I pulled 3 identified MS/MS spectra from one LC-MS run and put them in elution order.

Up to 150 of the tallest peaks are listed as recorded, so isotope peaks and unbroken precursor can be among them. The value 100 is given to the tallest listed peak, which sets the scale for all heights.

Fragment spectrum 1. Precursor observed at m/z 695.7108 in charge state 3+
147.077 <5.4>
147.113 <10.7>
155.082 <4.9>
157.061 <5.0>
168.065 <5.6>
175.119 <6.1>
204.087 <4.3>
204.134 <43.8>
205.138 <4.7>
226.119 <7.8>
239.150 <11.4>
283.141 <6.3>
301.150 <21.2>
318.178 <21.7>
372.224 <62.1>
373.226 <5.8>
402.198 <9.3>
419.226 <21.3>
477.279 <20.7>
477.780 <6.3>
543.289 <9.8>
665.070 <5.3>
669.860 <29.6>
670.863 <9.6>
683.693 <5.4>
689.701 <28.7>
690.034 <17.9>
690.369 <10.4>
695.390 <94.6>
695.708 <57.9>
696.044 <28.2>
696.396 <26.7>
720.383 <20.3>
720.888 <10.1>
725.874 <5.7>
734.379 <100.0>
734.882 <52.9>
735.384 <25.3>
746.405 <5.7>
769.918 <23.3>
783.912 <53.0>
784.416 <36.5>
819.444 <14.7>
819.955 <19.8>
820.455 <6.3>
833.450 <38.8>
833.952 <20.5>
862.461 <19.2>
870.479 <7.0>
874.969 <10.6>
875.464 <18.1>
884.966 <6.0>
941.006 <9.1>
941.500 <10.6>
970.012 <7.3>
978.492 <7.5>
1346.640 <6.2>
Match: VRVEVVRDGQAEEVVTNGK picked at isotope +1 (prob. 99%)
Modifications: none
Chemical formula: C87H150N28O31
Calculated mass: 2083.1022 Da
Bonds covered: 8 of 18
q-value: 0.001
Matched peaks: 147.113 y_1, 204.134 y_2, 318.178 y_3, 419.226 y_4, 746.405 y_7, 477.279 b_8(2+), 669.860 b_12(2+), 734.379 b_13(2+), 783.912 b_14(2+), 833.450 b_15(2+), 941.006 b_17(2+), 301.150 y_3-NH3, 402.198 y_4-NH3, 239.150 b_2-NH3, 725.874 b_13-NH3(2+), 874.969 b_16-H2O(2+), 689.701 precursor-NH3(3+), 205.138 y_2 iso1, 477.780 b_8(2+) iso1, 690.034 precursor-NH3(3+) iso1, 690.369 precursor-NH3(3+) iso2, 734.882 b_13(2+) iso1, 735.384 b_13(2+) iso2, 784.416 b_14(2+) iso1, 833.952 b_15(2+) iso1, 875.464 b_16-H2O(2+) iso1, 941.500 b_17(2+) iso1

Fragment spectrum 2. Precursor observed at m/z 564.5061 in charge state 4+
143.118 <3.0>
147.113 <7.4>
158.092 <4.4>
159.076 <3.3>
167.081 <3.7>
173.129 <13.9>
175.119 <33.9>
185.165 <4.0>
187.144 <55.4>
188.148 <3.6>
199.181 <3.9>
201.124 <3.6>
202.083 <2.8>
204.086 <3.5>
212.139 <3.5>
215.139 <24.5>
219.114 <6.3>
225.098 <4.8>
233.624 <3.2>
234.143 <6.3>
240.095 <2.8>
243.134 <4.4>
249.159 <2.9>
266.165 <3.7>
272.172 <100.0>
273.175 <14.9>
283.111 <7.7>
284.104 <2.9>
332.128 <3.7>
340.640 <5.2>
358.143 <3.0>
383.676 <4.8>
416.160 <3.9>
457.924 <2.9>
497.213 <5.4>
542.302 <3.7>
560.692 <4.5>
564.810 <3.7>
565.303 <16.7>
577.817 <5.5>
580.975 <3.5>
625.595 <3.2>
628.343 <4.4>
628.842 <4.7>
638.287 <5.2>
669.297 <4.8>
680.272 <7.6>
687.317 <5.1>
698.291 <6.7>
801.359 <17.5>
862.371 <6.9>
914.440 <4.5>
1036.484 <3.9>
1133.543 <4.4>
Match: HSGSQNSIM(+15.99)YPSYVYHDPR picked at isotope +1 (prob. 90%)
Modifications: oxidation on M9
Chemical formula: C98H140N28O32S
Calculated mass: 2252.9909 Da
Bonds covered: 8 of 18
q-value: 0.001
Matched peaks: 175.119 y_1, 272.172 y_2, 687.317 y_5, 1036.484 y_8, 1133.543 y_9, 225.098 b_2, 497.213 b_5, 698.291 b_7, 158.092 y_1-NH3, 669.297 y_5-H2O, 680.272 b_7-H2O, 340.640 b_7-H2O(2+), 173.129 internal SI-CO, 201.124 internal SI, 202.083 internal NS, 273.175 y_2 iso1

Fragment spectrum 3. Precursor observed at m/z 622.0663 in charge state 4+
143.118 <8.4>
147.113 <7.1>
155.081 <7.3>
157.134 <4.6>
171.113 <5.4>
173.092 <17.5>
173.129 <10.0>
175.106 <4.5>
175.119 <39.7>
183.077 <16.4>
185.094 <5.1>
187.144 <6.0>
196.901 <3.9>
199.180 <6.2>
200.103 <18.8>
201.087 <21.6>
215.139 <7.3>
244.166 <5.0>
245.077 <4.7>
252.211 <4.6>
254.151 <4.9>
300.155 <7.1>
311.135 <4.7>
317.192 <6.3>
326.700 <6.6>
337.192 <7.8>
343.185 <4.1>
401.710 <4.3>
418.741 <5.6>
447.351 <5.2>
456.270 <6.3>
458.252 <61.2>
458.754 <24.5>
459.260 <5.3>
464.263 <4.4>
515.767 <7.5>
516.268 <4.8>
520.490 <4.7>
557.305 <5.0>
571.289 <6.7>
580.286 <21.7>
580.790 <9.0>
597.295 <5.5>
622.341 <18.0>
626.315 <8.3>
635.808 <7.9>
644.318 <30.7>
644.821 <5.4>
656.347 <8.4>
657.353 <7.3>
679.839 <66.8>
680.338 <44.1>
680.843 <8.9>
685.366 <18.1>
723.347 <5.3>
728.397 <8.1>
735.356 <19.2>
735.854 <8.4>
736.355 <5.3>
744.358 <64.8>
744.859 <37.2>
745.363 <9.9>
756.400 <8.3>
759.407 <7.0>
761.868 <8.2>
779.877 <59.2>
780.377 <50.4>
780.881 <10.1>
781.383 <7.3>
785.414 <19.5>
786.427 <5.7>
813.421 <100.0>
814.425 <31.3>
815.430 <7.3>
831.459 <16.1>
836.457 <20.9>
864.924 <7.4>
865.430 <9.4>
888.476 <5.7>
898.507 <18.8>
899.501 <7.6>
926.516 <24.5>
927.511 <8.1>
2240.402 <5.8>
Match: SLREAQAGLAEAQEDLEAERAAR picked at isotope +1 (prob. 99%)
Modifications: none
Chemical formula: C101H170N34O39
Calculated mass: 2483.2364 Da
Bonds covered: 15 of 22
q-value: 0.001
Matched peaks: 175.119 y_1, 317.192 y_3, 337.192 y_6(2+), 401.710 y_7(2+), 458.252 y_8(2+), 515.767 y_9(2+), 580.286 y_10(2+), 644.318 y_11(2+), 679.839 y_12(2+), 744.358 y_13(2+), 779.877 y_14(2+), 864.924 y_16(2+), 557.305 b_5, 685.366 b_6, 343.185 b_6(2+), 756.400 b_7, 813.421 b_8, 926.516 b_9, 723.347 b_20(3+), 456.270 y_4-NH3, 656.347 y_6-NH3, 571.289 y_10-H2O(2+), 635.808 y_11-NH3(2+), 735.356 y_13-H2O(2+), 173.129 a_2, 898.507 a_9, 143.118 internal GL-CO, 171.113 internal GL, 173.092 internal EA-CO, 183.077 internal EA-H2O, 200.103 internal AQ, 201.087 internal EA, 245.077 internal ED, 458.754 y_8(2+) iso1, 459.260 y_8(2+) iso2, 516.268 y_9(2+) iso1, 580.790 y_10(2+) iso1, 644.821 y_11(2+) iso1, 657.353 y_6-NH3 iso1, 680.338 y_12(2+) iso1, 680.843 y_12(2+) iso2, 735.854 y_13-H2O(2+) iso1, 736.355 y_13-H2O(2+) iso2, 744.859 y_13(2+) iso1, 745.363 y_13(2+) iso2, 780.377 y_14(2+) iso1, 780.881 y_14(2+) iso2, 781.383 y_14(2+) iso3, 814.425 b_8 iso1, 815.430 b_8 iso2, 865.430 y_16(2+) iso1, 927.511 b_9 iso1

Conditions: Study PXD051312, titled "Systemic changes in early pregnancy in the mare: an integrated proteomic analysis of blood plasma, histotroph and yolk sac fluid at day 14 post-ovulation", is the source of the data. This sample is of Equus caballus origin. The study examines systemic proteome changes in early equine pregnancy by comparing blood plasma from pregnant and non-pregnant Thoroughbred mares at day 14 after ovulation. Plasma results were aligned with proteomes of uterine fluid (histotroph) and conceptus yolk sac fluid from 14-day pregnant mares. Enzymatic digestion was performed using trypsin. For these spectra the fragmentation method was HCD.